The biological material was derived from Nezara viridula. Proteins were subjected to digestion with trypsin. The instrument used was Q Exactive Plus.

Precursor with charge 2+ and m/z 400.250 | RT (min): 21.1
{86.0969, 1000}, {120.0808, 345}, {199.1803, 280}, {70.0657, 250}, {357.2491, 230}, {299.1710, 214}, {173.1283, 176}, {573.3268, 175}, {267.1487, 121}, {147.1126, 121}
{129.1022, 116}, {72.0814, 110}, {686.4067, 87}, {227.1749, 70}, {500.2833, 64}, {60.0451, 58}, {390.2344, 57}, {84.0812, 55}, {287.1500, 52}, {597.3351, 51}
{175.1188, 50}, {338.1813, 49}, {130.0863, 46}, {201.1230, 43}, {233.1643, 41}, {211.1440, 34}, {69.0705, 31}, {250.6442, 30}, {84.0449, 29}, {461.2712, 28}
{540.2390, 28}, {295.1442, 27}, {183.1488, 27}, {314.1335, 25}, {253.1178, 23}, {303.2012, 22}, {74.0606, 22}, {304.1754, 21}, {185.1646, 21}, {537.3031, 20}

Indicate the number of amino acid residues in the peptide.
The peptide has 7 residues.

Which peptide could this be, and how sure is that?
ILSEPLK
Confidence: 0.90

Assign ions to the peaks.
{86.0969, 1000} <imm L/I>, {120.0808, 345} <unknown>, {199.1803, 280} <a2>, {70.0657, 250} <imm P>, {357.2491, 230} <y3>, {299.1710, 214} <unknown>, {173.1283, 176} <internal LS-CO>, {573.3268, 175} <y5>, {267.1487, 121} <unknown>, {147.1126, 121} <y1>
{129.1022, 116} <y1-H2O>, {72.0814, 110} <unknown>, {686.4067, 87} <y6>, {227.1749, 70} <b2>, {500.2833, 64} <unknown>, {60.0451, 58} <imm S>, {390.2344, 57} <unknown>, {84.0812, 55} <imm K-NH3>, {287.1500, 52} <unknown>, {597.3351, 51} <unknown>
{175.1188, 50} <unknown>, {338.1813, 49} <unknown>, {130.0863, 46} <y1-NH3>, {201.1230, 43} <internal LS>, {233.1643, 41} <unknown>, {211.1440, 34} <internal PL>, {69.0705, 31} <unknown>, {250.6442, 30} <unknown>, {84.0449, 29} <imm E-H2O>, {461.2712, 28} <unknown>
{540.2390, 28} <unknown>, {295.1442, 27} <unknown>, {183.1488, 27} <internal PL-CO>, {314.1335, 25} <internal SEP>, {253.1178, 23} <unknown>, {303.2012, 22} <unknown>, {74.0606, 22} <unknown>, {304.1754, 21} <unknown>, {185.1646, 21} <unknown>, {537.3031, 20} <unknown>

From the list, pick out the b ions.
b2.

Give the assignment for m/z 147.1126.
The ion y1 gives the peak at m/z 147.1126; it corresponds to the last residue (K), charge 1+.